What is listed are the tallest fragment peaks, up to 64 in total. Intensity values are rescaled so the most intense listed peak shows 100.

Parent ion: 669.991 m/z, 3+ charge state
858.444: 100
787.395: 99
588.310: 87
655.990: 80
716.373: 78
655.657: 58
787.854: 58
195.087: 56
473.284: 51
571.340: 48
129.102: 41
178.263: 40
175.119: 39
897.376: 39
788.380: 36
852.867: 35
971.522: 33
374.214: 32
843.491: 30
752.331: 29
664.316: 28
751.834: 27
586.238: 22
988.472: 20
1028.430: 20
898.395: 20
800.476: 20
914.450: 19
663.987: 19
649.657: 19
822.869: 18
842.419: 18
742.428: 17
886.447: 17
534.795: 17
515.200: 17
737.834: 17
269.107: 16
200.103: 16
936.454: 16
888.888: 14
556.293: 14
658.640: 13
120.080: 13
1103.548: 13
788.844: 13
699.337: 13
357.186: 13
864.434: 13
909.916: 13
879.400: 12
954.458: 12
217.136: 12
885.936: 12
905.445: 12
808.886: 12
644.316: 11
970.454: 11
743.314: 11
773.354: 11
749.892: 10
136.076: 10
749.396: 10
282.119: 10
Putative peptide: HGSWGSGLDMHTK[Carbamyl]PWIR
Conf.: 80%
Other candidates: anything else, probability 20%
Peak annotations:
  175.119 y1
  195.087 b2
  282.119 b3
  556.293 y8 2+
  571.340 y4
  663.987 p-H2O 3+
  664.316 p-NH3 3+
  742.428 y5
  843.491 y6
  897.376 b9
  1028.430 b10

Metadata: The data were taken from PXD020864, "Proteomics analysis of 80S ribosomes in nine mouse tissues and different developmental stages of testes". The sample was obtained from Mus musculus. Proteolysis: trypsin. MS/MS on Orbitrap Fusion Lumos, fragmentation by HCD.